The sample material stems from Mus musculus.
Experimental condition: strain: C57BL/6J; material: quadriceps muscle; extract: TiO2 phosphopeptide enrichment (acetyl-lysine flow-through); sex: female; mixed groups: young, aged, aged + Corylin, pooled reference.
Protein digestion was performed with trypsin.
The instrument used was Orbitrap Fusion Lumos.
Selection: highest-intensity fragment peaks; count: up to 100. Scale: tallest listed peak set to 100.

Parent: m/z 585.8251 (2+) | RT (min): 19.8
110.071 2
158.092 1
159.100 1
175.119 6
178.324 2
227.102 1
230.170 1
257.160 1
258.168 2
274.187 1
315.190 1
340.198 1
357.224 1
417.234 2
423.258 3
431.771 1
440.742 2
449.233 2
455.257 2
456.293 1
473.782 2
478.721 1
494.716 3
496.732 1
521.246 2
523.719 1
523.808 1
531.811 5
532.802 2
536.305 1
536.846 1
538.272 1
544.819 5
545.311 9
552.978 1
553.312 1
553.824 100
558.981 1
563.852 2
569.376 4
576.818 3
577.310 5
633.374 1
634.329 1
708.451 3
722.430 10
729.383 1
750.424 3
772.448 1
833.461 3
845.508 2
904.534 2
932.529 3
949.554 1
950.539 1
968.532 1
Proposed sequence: (ac)-TTHRLVM(ox)VR 0.99
Modifications: acetylation on the N-terminus and oxidation on M7
Molecular formula: C49H87N17O14S
Monoisotopic mass: 1169.6339 Da
Error: +1.5 ppm
Cleavages seen: 4 of 8
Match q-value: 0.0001
Protein's organism: Mus musculus
Residues whose order the peaks leave open: T1-R4, L5-V6
Matched peaks: 110.071 = immonium H | 158.092 = y1-17 | 175.119 = y1 | 227.102 = b2-18 | 257.160 = y2-17 | 274.187 = y2 | 357.224 = y3-64 | 449.233 = b7^2 | 455.257 = y7-17^2 | 456.293 = y4-64 | 521.246 = b4-17 | 538.272 = b4 | 553.824 = precursor-64^2 | 569.376 = y5-64 | 576.818 = precursor-18^2 | 577.310 = precursor-17^2 | 633.374 = y5 | 634.329 = b5-17 | 722.430 = a6 | 750.424 = b6 | 772.448 = y6-17 | 833.461 = b7-64 | 932.529 = b8-64